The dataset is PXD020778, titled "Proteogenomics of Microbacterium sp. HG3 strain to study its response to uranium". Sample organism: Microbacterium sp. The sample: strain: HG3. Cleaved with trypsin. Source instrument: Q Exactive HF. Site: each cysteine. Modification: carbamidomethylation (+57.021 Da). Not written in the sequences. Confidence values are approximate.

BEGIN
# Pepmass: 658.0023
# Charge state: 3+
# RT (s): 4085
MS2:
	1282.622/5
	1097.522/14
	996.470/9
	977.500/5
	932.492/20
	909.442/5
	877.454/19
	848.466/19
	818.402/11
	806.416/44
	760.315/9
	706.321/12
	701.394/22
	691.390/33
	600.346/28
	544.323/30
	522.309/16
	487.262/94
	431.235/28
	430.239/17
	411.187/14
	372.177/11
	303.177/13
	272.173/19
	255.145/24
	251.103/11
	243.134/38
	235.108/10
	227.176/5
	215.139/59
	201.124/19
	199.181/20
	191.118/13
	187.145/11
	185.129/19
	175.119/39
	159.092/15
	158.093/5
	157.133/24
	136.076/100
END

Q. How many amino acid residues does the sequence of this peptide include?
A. Residue count: 17.

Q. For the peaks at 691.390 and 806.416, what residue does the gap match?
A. Gap: 115.026 | Match: aspartate (D) | Residue mass: 115.027

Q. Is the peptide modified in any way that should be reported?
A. No.

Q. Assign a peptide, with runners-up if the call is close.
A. LLGHTPPTDYADFLQQR
Certainty: 0.99
Other possibilities: n/a

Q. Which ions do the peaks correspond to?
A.
mz,ion
136.076,immonium Y
158.093,y1-NH3
175.119,y1
199.181,a2
227.176,b2
235.108,int. YA
303.177,y2
411.187,int. PPTD
431.235,y3
522.309,b5
544.323,y4
691.390,y5
806.416,y6
877.454,y7
932.492,b9

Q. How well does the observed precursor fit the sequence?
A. Compared with the calculated m/z (658.0023), the error amounts to 0.0 ppm.

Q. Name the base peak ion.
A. The ion immonium Y accounts for m/z 136.076: the immonium ion of tyrosine.

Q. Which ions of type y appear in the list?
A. y1, y2, y3, y4, y5, y6 and y7.